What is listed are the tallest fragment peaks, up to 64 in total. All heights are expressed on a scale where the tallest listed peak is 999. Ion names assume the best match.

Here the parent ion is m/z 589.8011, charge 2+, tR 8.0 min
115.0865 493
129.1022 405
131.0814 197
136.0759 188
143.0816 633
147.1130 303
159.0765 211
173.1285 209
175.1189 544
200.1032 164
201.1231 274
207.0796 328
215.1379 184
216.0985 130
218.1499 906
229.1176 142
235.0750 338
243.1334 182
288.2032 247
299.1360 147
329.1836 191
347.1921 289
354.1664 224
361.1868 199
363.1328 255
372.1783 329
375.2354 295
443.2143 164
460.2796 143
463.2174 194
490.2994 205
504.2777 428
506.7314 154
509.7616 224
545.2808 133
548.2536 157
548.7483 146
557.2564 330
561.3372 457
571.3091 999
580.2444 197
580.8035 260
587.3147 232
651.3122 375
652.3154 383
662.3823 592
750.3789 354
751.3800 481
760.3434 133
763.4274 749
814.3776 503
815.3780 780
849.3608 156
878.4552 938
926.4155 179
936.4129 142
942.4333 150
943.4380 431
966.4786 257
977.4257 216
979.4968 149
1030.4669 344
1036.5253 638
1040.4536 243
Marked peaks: 175.12 y1 | 288.20 y2 | 490.30 y4 | 561.34 y5 | 662.38 y6 | 763.43 y7 | 878.46 y8 | 979.50 y9 | 1036.53 y10 | 143.08 b2 | 200.10 b3 | 509.76 y10-H2O^2+ | 545.28 y11-H2O^2+ | 115.09 a2 | 580.80 prec-H2O^2+
Assignment: AAGTDTTATTLR
Match confidence: 0.99
Mods: none | Precursor error: -5.3 ppm | Backbone bonds with an ion: 9 of 11 | Precursor neutral mass: 1177.588 Da | Cleavage: one end was not made by the enzyme

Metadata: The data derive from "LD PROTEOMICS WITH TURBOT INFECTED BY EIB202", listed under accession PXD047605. The sample was taken from Scophthalmus maximus. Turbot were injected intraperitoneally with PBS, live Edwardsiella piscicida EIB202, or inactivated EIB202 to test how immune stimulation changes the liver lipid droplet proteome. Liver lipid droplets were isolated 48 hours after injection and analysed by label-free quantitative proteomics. Recorded for this sample: material: liver lipid droplets; time: 48 hours post-injection; treatment: PBS injection (control). For digestion, trypsin was used. The instrument was Q Exactive HF, and the fragmentation method was HCD.